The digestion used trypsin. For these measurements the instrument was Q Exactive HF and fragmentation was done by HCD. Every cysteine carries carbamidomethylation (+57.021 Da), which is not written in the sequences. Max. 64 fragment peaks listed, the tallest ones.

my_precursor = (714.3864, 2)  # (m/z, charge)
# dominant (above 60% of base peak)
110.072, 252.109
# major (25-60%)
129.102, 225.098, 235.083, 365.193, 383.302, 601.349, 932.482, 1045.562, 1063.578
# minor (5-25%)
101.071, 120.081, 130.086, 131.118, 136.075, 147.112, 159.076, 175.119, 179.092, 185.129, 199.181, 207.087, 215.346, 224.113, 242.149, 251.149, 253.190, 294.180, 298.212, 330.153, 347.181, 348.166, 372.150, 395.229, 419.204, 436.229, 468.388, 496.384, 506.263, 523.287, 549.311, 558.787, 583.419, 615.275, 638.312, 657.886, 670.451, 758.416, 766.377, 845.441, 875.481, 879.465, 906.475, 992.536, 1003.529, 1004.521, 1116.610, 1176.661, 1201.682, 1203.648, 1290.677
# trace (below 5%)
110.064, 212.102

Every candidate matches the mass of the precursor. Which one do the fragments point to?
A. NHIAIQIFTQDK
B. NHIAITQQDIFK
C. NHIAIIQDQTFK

Best fit: C

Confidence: 99%
Peak annotations: imm(Q) (101.07), imm(H) (110.07), imm(F) (120.08), y1-H2O (129.10), y1-NH3 (130.09), y1 (147.11), internal-IA (185.13), a2 (224.11), b2-NH3 (235.08), internal-IQ (242.15), internal-HI (251.15), b2 (252.11), y2 (294.18), internal-IAI (298.21), b3-H2O (347.18), b3-NH3 (348.17), b3 (365.19), internal-QDQ (372.15), y3 (395.23), b4-NH3 (419.20), b4 (436.23), y4-NH3 (506.26), y4 (523.29), b5 (549.31), b10-H2O++ (558.79), y5 (638.31), y6 (766.38), y7 (879.47), y8 (992.54), y9-H2O (1045.56), y9 (1063.58), y10 (1176.66)